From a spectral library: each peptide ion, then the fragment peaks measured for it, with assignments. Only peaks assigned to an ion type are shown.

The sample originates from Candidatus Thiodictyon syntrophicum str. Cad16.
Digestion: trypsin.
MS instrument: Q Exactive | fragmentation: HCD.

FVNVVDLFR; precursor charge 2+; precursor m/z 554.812
120.081  78.8 = immonium F, 175.119  7.6 = y1, 186.123  16.4 = internal VN-CO, 214.118  8.0 = internal VN, 219.149  78.3 = a2, 247.143  23.2 = b2, 361.186  19.6 = b3, 435.270  32.1 = y3
550.298  15.1 = y4, 649.366  55.0 = y5, 748.437  28.0 = y6, 845.451  17.4 = y7-NH3, 862.478  100.0 = y7
Confidence in the match: 0.99

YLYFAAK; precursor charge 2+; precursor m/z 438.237
120.080  3.2 = immonium F, 129.102  5.1 = y1-H2O, 130.086  4.6 = y1-NH3, 136.075  100.0 = immonium Y, 147.112  13.8 = y1, 218.149  18.0 = y2, 219.111  4.8 = internal FA, 249.159  59.4 = a2
277.154  15.7 = b2, 283.143  14.9 = internal YF-CO, 289.186  28.4 = y3, 311.138  19.2 = internal YF, 382.175  17.2 = internal YFA, 436.255  19.5 = y4, 599.317  46.8 = y5, 712.400  6.8 = y6
Confidence in the match: 0.99

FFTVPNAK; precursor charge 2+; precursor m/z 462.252
120.081  100.0 = immonium F, 129.102  2.6 = y1-H2O, 130.086  1.2 = y1-NH3, 147.113  3.0 = y1, 201.124  2.0 = y2-NH3, 212.103  11.5 = internal PN, 218.150  4.0 = y2, 249.124  2.4 = internal FT
267.149  40.5 = a2, 283.140  15.7 = internal PNA, 295.145  3.8 = b2, 315.166  2.4 = y3-NH3, 332.193  3.5 = y3, 378.180  3.5 = b3-H2O, 379.715  3.8 = y7-H2O++, 411.236  3.6 = y4-H2O
412.219  4.9 = y4-NH3, 429.246  82.7 = y4, 477.246  2.4 = b4-H2O, 528.314  4.4 = y5, 629.361  20.7 = y6
Confidence in the match: 0.99

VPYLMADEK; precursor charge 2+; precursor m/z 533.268
129.102  20.8 = y1-H2O, 136.075  17.4 = immonium Y, 147.113  17.1 = y1, 169.133  18.1 = a2, 197.128  13.6 = b2, 233.128  78.6 = internal PY-CO, 258.144  63.8 = y2-H2O, 261.123  51.0 = internal PY
276.155  40.8 = y2, 391.182  10.6 = y3, 462.217  15.6 = y4, 483.734  82.2 = y8++, 593.258  58.4 = y5, 691.308  17.6 = internal PYLMAD, 706.343  100.0 = y6, 869.407  94.1 = y7
966.462  43.4 = y8
Confidence in the match: 0.99

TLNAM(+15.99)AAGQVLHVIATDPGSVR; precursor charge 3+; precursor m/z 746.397
158.092  5.4 = y1-NH3, 175.119  4.4 = y1, 186.087  1.5 = internal NA, 187.144  38.7 = a2, 191.084  1.0 = internal AM(+15.99)-CO, 215.139  16.0 = b2, 219.079  1.7 = internal AM(+15.99), 224.101  1.3 = internal PGS-H2O
237.134  2.1 = internal HV, 242.112  1.1 = internal PGS, 285.154  1.1 = internal GQV, 311.171  1.3 = b3-H2O, 329.181  7.9 = b3, 333.122  6.9 = internal NAM(+15.99), 350.219  1.1 = internal VLH, 382.207  1.4 = b4-H2O
400.219  6.0 = b4, 404.161  1.7 = internal NAM(+15.99)A, 498.266  1.9 = y5-NH3, 515.293  100.0 = y5, 576.311  1.3 = y11++, 576.814  1.4 = y11++ iso1, 630.318  1.3 = y6, 671.321  1.2 = b7-H2O
731.365  4.5 = y7, 774.925  3.7 = y15++, 775.429  6.0 = y15++ iso1, 802.402  11.3 = y8, 810.444  2.0 = y16++, 845.962  8.5 = y17++, 887.477  1.3 = y18-CH4SO++, 915.487  17.8 = y9
919.481  5.2 = y18++, 919.981  6.5 = y18++ iso1, 923.002  3.8 = y19-CH4SO++, 954.998  1.6 = y19++, 980.018  1.6 = y20-CH4SO++, 1012.024  5.8 = y20++, 1014.556  8.0 = y10, 1151.621  8.0 = y11
1264.691  1.6 = y12
Confidence in the match: 0.99